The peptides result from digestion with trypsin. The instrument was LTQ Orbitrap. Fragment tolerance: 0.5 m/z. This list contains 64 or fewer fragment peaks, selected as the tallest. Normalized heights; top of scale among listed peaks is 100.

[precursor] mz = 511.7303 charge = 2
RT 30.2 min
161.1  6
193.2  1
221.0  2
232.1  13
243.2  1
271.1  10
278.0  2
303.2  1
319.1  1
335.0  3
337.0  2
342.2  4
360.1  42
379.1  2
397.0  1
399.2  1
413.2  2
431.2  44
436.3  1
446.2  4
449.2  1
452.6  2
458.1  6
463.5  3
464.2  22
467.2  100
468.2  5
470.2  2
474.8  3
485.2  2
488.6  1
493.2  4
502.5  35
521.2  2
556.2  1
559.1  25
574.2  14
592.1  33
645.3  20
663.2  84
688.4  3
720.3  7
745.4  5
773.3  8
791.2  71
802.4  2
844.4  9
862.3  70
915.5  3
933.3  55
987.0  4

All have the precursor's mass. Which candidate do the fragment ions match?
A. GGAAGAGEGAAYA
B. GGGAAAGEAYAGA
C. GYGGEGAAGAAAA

GYGGEGAAGAAAA, option C.

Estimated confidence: secure
Matched peaks:
| m/z | ion |
|---|---|
| 161.1 | y(2) |
| 232.1 | y(3) |
| 335.0 | b(4) |
| 342.2 | y(5)-18 |
| 360.1 | y(5) |
| 431.2 | y(6) |
| 446.2 | b(5)-18 |
| 464.2 | b(5) |
| 493.2 | a(6) |
| 502.5 | prec-18^2 |
| 521.2 | b(6) |
| 559.1 | y(8) |
| 574.2 | b(7)-18 |
| 592.1 | b(7) |
| 645.3 | b(8)-18 |
| 663.2 | b(8) |
| 688.4 | y(9) |
| 720.3 | b(9) |
| 745.4 | y(10) |
| 773.3 | b(10)-18 |
| 791.2 | b(10) |
| 802.4 | y(11) |
| 844.4 | b(11)-18 |
| 862.3 | b(11) |
| 915.5 | b(12)-18 |
| 933.3 | b(12) |